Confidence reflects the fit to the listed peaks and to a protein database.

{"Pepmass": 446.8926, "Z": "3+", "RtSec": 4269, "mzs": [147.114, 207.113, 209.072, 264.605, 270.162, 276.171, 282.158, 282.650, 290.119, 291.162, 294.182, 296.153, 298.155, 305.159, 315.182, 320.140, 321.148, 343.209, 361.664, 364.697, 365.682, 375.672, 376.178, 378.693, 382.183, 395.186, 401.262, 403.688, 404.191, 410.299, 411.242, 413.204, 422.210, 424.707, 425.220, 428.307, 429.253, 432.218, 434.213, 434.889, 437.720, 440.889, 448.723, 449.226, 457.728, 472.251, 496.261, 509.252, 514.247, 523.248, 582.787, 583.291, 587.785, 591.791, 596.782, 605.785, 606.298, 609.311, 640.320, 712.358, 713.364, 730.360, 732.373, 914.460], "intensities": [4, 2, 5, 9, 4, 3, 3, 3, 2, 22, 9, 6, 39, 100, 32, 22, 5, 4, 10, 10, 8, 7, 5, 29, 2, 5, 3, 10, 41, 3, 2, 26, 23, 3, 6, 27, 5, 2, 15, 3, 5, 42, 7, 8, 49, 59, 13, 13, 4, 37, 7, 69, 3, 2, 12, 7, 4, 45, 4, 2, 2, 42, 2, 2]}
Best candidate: RVSEHFSAMFK - 0.99
Calculated mass: 1337.6550 Da; Bond coverage: 8 of 10; Protein match: Tubulin beta-1 chain (TUBB1, Q9H4B7)
Ion assignments:
- y(1), 147.114
- y(2)-H2O, 276.171
- internal-SAM, 290.119
- y(2), 294.182
- b(5)-H2O²⁺, 296.153
- b(5)²⁺, 305.159
- b(3), 343.209
- y(6)²⁺, 365.682
- b(6)²⁺, 378.693
- b(7)-H2O²⁺, 413.204
- b(7)²⁺, 422.210
- y(3), 425.220
- y(7)²⁺, 434.213
- precursor-H2O³⁺, 440.889
- b(8)-H2O²⁺, 448.723
- b(8)-H2O²⁺+i, 449.226
- b(8)²⁺, 457.728
- b(4), 472.251
- y(4), 496.261
- b(9)-H2O²⁺, 514.247
- b(9)²⁺, 523.248
- y(5), 583.291
- b(10)²⁺, 596.782
- b(5), 609.311
- y(6), 730.360

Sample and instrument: Sample: Homo sapiens. Sample details: material: peripheral blood mononuclear cells; clinical group: acute myeloid leukemia; extract: HLA-bound peptides (immunoprecipitation). Keep in mind that nobody digested this sample with a protease before measuring it. Peptide fragmentation: CID.